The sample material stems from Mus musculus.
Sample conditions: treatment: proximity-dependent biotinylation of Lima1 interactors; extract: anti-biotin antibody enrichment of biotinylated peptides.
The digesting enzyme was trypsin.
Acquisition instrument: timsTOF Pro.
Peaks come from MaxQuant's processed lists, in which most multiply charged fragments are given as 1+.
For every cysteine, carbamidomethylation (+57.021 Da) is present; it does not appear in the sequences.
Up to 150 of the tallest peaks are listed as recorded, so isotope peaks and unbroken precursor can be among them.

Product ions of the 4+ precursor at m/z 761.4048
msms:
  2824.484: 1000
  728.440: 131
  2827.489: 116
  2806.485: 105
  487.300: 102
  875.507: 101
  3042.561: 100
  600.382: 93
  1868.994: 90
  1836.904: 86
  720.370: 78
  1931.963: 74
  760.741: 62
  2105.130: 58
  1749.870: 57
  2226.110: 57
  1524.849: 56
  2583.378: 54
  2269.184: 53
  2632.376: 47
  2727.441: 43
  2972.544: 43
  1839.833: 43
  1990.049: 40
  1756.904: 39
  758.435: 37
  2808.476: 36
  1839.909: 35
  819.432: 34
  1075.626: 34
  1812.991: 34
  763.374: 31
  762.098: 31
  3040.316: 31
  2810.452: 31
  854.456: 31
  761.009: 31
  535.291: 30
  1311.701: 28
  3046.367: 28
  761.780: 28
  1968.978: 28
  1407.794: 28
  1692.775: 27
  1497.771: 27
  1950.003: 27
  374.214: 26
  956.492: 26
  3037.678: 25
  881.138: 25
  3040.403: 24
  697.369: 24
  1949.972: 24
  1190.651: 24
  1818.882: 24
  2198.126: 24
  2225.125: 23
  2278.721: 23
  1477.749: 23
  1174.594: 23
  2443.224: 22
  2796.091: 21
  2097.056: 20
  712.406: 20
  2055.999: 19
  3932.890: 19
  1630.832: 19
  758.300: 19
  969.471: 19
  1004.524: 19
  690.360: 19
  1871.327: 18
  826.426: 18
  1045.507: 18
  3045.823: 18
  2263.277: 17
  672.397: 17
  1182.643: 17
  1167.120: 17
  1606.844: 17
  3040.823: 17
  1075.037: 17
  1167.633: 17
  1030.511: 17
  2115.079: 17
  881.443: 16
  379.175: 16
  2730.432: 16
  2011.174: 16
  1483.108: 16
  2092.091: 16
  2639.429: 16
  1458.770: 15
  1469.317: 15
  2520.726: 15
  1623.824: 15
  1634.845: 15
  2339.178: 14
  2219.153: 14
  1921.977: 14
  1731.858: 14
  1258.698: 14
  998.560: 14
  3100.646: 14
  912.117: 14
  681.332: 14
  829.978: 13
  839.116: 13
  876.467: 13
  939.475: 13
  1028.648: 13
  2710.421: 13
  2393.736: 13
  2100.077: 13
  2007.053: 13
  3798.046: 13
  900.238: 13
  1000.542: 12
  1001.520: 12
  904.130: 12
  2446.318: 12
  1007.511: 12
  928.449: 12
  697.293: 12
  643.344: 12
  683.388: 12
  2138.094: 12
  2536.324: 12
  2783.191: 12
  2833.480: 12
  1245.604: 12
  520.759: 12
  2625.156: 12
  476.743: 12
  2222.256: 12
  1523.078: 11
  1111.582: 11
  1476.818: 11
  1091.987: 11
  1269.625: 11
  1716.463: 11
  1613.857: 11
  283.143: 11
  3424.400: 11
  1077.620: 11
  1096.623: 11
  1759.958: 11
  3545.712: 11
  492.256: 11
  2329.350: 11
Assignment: AFPSGHLLDVHILEWHDSLFQILAQR, 99%
Modifications: none
Molecular formula: C142H212N38O37
Theoretical neutral mass: 3041.5876 Da
Error: +0.8 ppm
Explained intensity: 41%
Bonds covered: 14 of 25
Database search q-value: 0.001
Neutral mass: 3041.590 Da
Order not fixed by the main ion series: A1-F2, S4-G5, L8-D9, V10-H11, I12-H16, S18-L19, A24-R26
Peak labels:
y3: 374.214
y4: 487.300
y5: 600.382
y6: 728.440
y7: 875.507
y9: 1075.626
y10: 1190.651
y15: 1868.994
y17: 2105.130
y19^2+: 1167.120
y20: 2446.318
y21: 2583.378
y23: 2727.441
y24: 2824.484
b11: 1174.594
b21: 2443.224
y22-H2O^2+: 1311.701
y23-NH3: 2710.421
y24-H2O: 2806.485
b17-H2O: 1949.972
PSGH internal: 379.175
PSGHL internal: 492.256